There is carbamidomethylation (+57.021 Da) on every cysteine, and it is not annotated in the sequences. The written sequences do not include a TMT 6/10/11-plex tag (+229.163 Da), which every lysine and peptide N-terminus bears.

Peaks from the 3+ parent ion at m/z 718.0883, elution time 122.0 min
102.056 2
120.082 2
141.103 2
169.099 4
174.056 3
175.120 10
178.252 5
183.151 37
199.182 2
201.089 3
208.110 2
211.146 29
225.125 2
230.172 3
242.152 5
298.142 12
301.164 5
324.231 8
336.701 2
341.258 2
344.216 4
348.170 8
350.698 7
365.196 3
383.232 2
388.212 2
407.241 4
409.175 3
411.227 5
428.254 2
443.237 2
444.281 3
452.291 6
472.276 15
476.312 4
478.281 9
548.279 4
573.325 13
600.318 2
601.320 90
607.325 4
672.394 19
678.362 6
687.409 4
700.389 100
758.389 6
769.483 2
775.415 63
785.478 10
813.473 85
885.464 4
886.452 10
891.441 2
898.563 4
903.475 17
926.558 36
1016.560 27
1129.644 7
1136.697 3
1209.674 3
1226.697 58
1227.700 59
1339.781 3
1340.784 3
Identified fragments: y1+ = 175.120, y2+ = 365.196, y3+ = 478.281, y4+ = 607.325, y5+ = 678.362, y6+ = 775.415, y6++ = 388.212, y7+ = 903.475, y8+ = 1016.560, y9+ = 1129.644, y10+ = 1226.697, y11+ = 1339.781, b2+ = 344.216, b3+ = 472.276, b4+ = 601.320, b5+ = 700.389, b6+ = 813.473, b7+ = 926.558, b9+ = 1136.697, y2-NH3+ = 348.170, y6-NH3+ = 758.389, y7-H2O+ = 885.464, y7-NH3+ = 886.452, y7-H2O++ = 443.237, y10-NH3+ = 1209.674, a3+ = 444.281, a4+ = 573.325, a5+ = 672.394, a6+ = 785.478, a7+ = 898.563, internal PA-CO = 141.103, internal PA = 169.099, internal LP-CO = 183.151, internal AE = 201.089, internal LP = 211.146, internal IQ = 242.152, internal PAE = 298.142, internal LLP = 324.231, internal PAEL = 411.227, internal PIIQ = 452.291, immonium E = 102.056, intact tag = 230.172, y10+ 13C = 1227.700, y11+ 13C = 1340.784
Suggested sequence: GGQEVLLPIIQPAELW(kyn)R (strong)
Formula: C96[13C]4H163N24[15N]O27
Calculated mass: 2151.2255 Da
Precursor mass error: +8.2 ppm
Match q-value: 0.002
From protein: Proline--tRNA ligase (proS, B8FR28)
Organism: Desulfitobacterium hafniense
Order not shown by the fragments: G1-G2

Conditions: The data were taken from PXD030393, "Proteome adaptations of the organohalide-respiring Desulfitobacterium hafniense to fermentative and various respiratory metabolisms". organism=Desulfitobacterium hafniense DCB-2. Conditions of this sample: strain: DCB-2; material: cells; extract: OFF-Gel peptide fraction; fraction: 02. Proteins were proteolysed with trypsin. How were the spectra acquired? On Orbitrap Fusion Lumos, using HCD.